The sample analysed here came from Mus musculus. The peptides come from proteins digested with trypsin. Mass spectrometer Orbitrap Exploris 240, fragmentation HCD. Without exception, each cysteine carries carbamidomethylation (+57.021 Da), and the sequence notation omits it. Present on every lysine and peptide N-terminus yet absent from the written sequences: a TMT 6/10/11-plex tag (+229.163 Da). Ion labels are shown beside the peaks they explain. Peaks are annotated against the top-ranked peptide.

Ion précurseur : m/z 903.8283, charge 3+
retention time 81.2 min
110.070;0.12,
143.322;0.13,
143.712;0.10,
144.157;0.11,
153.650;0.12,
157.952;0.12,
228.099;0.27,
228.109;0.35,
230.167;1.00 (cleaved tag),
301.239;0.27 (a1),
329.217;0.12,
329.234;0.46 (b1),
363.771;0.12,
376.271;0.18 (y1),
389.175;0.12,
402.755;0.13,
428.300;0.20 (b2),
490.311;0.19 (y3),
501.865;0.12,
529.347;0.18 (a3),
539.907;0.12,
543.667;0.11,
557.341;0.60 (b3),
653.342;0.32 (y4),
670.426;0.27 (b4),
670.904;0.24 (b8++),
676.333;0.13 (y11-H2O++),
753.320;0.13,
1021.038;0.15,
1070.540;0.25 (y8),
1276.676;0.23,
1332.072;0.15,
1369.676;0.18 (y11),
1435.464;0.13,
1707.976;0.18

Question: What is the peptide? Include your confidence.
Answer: VVELPKTDEGLGFNVM[+31.9898]GGK
Conf.: probable

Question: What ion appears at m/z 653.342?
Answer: At m/z 653.342: y4, corresponding to the last 4 residues (MGGK), charge 1+.

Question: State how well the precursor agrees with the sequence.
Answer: From the calculated m/z, 903.8415, an error of -14.6 ppm follows.